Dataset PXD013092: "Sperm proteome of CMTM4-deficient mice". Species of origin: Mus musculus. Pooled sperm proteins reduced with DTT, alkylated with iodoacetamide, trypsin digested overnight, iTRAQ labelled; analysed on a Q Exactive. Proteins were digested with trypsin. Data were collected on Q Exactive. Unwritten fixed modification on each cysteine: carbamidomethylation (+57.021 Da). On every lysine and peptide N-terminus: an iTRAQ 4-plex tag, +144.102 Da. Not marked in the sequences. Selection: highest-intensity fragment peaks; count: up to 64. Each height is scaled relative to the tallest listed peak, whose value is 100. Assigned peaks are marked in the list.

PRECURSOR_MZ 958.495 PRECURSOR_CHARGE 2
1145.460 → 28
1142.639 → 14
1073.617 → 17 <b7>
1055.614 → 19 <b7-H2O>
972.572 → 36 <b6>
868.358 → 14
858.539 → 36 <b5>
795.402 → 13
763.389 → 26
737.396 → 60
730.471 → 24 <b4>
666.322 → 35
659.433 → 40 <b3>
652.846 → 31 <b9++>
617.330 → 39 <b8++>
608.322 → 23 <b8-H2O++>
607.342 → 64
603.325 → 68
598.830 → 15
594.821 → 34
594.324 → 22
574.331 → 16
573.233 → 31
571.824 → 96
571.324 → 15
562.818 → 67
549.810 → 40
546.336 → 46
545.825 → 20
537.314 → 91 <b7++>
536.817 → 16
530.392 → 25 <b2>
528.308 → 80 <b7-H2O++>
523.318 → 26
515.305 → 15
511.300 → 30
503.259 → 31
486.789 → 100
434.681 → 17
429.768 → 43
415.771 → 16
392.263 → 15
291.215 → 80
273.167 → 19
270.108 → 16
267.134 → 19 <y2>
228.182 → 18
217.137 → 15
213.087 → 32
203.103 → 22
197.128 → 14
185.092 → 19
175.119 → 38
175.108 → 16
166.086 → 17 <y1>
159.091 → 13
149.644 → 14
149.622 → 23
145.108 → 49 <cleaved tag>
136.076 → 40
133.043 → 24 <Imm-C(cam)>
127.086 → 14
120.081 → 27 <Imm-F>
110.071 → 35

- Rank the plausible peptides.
  1) LKEAQNTCAMLTTF, 99%

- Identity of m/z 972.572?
  The peak at m/z 972.572 belongs to b6, i.e. the first 6 residues (LKEAQN), charge 1+.

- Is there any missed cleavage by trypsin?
  1 missed, following K2.

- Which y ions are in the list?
  y1 and y2.